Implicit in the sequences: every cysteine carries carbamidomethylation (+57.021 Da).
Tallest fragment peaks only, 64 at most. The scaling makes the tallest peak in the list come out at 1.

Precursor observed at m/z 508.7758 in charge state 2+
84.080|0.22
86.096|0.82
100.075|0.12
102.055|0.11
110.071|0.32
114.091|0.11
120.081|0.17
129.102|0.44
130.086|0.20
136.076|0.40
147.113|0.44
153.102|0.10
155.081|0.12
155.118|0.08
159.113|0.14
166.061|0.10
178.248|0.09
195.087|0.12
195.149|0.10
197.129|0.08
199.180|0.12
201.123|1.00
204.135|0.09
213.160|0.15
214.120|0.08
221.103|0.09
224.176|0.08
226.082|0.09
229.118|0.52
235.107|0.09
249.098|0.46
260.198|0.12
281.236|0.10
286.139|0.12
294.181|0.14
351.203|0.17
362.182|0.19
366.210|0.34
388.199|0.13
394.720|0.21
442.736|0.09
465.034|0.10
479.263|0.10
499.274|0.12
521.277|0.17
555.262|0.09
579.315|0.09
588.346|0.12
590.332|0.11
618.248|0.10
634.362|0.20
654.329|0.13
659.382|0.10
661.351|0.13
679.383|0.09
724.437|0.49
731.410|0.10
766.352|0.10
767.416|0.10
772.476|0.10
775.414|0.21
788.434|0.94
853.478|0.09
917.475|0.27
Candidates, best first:
#1 VEGPIM(ox)QVK (confident)
Elemental formula: C44H77N11O14S
Monoisotopic mass: 1015.5372 Da
Explained intensity: 54%
Observed mass: 1015.537 Da
Ion assignments: 84.08 imm(K-NH3) | 86.10 imm(L/I) | 102.06 imm(E) | 129.10 y1-H2O | 130.09 y1-NH3 | 147.11 y1 | 155.08 internal GP | 201.12 a2 | 229.12 b2 | 286.14 b3 | 366.21 y6++ | 394.72 y7++ | 521.28 y4 | 579.32 b6-CH4SO | 634.36 y5 | 724.44 y7-CH4SO | 731.41 y6 | 788.43 y7 | 853.48 y8-CH4SO | 917.48 y8

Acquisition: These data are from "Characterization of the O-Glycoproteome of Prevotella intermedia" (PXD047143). The material is from Prevotella intermedia ATCC 25611 = DSM 20706. Experimental condition: strain: ATCC 25611. Digested with trypsin. Measurements were performed with Orbitrap Fusion Lumos as the instrument.